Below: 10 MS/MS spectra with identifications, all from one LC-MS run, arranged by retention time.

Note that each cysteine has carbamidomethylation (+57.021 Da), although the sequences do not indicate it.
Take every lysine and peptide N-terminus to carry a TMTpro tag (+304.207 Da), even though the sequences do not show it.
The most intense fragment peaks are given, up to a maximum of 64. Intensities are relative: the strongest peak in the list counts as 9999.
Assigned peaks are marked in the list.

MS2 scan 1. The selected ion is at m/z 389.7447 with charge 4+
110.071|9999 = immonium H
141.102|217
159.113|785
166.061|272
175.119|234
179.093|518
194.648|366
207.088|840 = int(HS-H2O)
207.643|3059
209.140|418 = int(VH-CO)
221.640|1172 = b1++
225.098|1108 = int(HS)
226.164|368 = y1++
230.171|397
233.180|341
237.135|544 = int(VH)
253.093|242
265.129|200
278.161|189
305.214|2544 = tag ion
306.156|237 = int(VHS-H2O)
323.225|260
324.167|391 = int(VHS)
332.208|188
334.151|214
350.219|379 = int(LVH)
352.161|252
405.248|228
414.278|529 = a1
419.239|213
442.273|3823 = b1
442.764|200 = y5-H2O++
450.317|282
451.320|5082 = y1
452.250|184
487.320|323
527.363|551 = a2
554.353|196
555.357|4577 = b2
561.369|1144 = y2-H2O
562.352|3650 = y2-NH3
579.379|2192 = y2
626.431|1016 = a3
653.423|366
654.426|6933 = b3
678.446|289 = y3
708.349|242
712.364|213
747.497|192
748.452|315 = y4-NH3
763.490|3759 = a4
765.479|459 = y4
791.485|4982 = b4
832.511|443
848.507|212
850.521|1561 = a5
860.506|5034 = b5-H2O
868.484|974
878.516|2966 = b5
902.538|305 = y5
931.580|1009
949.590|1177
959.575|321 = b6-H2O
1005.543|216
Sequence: HLVHSVQK - firm
Theoretical neutral mass: 1554.9491 Da
Neutral mass: 1554.950 Da

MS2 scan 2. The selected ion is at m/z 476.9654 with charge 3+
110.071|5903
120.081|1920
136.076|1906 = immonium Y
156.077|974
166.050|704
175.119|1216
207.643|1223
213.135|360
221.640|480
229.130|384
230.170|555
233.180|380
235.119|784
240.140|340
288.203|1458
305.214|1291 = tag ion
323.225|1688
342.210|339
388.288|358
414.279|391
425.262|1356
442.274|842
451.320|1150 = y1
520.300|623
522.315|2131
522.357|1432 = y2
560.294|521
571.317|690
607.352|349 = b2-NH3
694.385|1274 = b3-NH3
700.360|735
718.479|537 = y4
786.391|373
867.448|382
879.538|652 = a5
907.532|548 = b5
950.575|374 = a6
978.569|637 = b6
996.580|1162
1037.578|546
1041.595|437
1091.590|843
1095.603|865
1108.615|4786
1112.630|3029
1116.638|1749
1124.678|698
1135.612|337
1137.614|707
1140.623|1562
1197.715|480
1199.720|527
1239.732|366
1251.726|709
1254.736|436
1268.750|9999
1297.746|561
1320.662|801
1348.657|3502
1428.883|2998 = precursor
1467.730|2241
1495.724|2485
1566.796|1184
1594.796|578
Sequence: RYSPVAK - good
Theoretical neutral mass: 1427.8746 Da
Neutral mass: 1427.874 Da

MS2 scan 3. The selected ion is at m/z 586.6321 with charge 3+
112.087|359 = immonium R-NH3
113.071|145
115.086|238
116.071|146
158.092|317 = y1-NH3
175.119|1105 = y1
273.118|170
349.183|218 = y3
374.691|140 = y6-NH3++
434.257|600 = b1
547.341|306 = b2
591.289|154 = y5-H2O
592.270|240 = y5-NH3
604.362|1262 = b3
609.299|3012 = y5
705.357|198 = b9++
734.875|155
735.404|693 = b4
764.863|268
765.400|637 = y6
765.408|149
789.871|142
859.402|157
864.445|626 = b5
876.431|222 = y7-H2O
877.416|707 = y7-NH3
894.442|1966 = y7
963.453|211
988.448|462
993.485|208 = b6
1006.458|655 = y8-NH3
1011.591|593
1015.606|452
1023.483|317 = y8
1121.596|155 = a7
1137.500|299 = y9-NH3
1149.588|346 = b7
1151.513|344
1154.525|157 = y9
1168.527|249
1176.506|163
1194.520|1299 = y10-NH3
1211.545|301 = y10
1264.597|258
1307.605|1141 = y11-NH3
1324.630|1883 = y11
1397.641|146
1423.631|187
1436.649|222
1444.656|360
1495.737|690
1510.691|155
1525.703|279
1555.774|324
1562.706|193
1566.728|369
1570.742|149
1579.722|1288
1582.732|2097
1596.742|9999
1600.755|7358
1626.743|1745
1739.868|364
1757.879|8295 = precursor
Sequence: ELGMEERPYSSR - firm
Theoretical neutral mass: 1756.8739 Da
Neutral mass: 1756.874 Da

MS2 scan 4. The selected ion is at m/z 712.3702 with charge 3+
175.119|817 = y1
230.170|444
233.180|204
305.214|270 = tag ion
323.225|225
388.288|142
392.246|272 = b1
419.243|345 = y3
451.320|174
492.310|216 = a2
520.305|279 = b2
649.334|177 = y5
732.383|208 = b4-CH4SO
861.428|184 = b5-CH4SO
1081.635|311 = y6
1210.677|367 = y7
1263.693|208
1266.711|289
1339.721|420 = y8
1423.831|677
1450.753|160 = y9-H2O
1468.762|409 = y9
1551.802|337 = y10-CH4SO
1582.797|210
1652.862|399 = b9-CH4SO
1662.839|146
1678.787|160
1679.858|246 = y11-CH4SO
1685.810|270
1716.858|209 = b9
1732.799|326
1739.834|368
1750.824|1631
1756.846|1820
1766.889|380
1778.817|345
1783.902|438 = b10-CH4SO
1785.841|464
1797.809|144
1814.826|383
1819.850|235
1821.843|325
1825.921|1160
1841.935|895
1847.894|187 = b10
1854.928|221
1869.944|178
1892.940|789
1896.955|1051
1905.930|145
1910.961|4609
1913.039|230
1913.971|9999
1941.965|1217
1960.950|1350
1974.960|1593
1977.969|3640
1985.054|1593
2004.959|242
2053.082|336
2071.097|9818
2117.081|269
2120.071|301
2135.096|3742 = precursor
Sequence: SQM(ox)EEEKTEMIR - good
Theoretical neutral mass: 2134.0895 Da
Neutral mass: 2134.089 Da

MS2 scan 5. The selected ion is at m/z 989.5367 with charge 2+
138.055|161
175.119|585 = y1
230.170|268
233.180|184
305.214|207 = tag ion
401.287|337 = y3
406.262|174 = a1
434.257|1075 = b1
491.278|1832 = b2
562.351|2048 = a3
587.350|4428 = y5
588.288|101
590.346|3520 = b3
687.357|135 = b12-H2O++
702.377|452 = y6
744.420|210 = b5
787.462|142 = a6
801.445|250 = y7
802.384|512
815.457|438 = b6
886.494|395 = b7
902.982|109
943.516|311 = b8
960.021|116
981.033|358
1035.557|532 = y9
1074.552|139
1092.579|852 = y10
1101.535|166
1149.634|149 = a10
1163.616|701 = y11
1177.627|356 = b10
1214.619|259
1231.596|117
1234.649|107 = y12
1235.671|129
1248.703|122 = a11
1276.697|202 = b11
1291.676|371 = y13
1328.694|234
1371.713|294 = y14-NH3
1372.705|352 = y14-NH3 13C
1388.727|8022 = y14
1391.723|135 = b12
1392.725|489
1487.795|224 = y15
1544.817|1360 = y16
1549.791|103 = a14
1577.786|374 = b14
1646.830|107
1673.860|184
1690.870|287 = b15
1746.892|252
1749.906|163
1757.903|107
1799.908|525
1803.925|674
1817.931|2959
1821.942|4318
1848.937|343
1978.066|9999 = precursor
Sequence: EGVPGAAGPHVDGELLR - firm
Theoretical neutral mass: 1977.0604 Da
Neutral mass: 1977.059 Da

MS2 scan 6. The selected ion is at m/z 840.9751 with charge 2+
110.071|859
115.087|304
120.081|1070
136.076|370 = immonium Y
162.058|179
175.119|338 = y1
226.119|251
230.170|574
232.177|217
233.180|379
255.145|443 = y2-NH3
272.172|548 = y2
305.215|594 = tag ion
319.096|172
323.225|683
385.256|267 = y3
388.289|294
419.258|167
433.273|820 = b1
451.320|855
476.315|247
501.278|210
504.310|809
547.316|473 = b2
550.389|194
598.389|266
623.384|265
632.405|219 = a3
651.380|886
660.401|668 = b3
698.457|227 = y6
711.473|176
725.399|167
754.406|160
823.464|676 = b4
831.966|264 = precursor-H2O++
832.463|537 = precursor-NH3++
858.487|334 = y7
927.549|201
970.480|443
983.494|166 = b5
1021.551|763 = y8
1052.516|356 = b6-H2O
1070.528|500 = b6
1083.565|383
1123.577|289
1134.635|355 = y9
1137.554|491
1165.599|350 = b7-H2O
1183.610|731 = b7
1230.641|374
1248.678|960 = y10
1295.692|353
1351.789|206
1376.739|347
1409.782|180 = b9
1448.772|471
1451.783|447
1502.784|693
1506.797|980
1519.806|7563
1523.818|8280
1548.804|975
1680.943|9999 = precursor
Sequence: QNIYCSLILPR - firm
Theoretical neutral mass: 1679.9354 Da
Neutral mass: 1679.936 Da

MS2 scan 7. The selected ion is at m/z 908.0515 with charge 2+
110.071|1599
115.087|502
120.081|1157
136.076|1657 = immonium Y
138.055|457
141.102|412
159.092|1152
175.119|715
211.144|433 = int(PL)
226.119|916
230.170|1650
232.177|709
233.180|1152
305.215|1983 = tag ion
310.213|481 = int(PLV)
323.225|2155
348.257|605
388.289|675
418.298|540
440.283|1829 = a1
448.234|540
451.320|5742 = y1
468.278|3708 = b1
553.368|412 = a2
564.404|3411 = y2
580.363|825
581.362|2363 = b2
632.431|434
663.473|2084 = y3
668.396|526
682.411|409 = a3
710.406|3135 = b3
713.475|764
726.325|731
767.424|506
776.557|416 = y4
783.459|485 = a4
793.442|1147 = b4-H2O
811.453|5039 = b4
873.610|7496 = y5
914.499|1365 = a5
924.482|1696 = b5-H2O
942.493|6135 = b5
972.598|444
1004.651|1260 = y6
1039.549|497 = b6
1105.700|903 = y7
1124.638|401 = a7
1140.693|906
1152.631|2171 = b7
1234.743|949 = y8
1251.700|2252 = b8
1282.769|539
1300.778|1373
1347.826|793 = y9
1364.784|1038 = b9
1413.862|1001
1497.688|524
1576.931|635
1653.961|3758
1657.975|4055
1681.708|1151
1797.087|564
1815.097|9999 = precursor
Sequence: YIETMPLVIK - firm
Theoretical neutral mass: 1814.0873 Da
Neutral mass: 1814.088 Da

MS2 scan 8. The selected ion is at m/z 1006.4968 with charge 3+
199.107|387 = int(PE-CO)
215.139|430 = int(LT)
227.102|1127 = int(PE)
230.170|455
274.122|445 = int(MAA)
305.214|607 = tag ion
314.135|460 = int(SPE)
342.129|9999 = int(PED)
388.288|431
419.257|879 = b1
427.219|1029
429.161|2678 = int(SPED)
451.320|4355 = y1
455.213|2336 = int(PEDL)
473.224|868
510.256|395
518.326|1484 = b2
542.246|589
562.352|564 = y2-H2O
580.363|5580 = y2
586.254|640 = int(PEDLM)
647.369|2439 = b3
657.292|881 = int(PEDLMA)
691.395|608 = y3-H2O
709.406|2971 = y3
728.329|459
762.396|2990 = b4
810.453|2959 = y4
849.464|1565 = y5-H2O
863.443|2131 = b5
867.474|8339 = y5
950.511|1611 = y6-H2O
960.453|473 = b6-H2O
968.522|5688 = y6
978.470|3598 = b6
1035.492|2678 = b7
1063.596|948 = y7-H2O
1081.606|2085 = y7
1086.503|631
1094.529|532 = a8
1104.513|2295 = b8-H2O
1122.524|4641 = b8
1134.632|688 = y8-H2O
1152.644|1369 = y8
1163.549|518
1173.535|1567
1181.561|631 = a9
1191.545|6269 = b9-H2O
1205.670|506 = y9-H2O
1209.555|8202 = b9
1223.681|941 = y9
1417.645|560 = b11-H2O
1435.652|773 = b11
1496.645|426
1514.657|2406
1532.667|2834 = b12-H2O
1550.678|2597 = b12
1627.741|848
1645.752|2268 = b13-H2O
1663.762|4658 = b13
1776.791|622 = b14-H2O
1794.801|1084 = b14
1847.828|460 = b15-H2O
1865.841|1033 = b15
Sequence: NVEDTDGSSPEDLMAALTGTEEK - firm
Theoretical neutral mass: 3016.4680 Da
Neutral mass: 3016.469 Da

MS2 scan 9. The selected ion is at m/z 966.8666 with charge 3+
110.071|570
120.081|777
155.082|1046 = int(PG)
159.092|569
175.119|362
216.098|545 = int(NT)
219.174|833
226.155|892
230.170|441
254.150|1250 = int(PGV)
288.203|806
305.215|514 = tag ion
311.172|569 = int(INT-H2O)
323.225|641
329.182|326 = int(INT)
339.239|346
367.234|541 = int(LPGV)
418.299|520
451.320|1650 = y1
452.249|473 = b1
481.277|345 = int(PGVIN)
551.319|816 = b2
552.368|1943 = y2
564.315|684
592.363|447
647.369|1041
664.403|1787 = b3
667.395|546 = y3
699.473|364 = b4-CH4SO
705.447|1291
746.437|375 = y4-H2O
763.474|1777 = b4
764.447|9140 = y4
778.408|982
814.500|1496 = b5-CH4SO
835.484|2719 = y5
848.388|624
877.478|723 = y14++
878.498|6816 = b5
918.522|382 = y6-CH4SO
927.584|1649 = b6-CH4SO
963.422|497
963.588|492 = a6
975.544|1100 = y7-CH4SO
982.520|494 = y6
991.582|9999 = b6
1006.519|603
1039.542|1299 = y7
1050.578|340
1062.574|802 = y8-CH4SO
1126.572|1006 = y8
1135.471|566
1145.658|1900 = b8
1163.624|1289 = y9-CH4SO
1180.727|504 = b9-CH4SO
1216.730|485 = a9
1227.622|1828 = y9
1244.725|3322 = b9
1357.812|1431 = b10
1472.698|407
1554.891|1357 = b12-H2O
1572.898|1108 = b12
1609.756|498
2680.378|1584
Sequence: M(ox)VLVDLPGVINTVTSGM(ox)APDTK - firm
Theoretical neutral mass: 2897.5739 Da
Neutral mass: 2897.578 Da

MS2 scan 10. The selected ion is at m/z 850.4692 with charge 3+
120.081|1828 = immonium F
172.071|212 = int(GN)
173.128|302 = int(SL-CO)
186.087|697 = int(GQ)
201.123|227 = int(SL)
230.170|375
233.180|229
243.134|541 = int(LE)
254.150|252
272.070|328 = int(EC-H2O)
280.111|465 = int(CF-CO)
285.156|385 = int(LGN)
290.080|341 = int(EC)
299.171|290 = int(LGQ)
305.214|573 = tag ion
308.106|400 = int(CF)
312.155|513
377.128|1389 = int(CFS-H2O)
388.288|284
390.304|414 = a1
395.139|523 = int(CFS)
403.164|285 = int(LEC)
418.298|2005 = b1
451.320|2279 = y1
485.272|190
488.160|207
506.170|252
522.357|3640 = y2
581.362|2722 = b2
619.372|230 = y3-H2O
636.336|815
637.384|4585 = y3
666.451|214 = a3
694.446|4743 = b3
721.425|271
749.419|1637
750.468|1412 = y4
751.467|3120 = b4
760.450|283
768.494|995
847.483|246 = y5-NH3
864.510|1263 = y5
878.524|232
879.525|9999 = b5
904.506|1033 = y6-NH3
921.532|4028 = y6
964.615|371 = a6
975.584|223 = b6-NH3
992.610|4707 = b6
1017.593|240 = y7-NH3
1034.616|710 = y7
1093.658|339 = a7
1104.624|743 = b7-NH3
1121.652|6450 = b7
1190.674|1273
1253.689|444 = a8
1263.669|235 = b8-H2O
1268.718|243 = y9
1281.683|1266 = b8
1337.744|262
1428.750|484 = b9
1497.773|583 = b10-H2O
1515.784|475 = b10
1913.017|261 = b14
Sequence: IYLGQLECFSLGNLDAK - firm
Theoretical neutral mass: 2548.3856 Da
Neutral mass: 2548.386 Da

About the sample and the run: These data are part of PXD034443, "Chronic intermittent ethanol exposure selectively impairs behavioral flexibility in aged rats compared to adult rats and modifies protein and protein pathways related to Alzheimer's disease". Sample species: Rattus norvegicus. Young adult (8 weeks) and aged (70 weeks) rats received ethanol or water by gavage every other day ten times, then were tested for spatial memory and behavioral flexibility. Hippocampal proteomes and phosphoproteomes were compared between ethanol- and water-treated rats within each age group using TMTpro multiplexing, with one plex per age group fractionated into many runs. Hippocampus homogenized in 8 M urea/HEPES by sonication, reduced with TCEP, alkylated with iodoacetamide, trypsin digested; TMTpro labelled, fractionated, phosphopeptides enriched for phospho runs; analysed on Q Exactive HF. Conditions of this sample: material: hippocampus; time: aged (70 weeks old at start); tmt mix: ethanol gavage and water gavage rats; fraction: 14. The digestion used trypsin. Recorded on Q Exactive HF.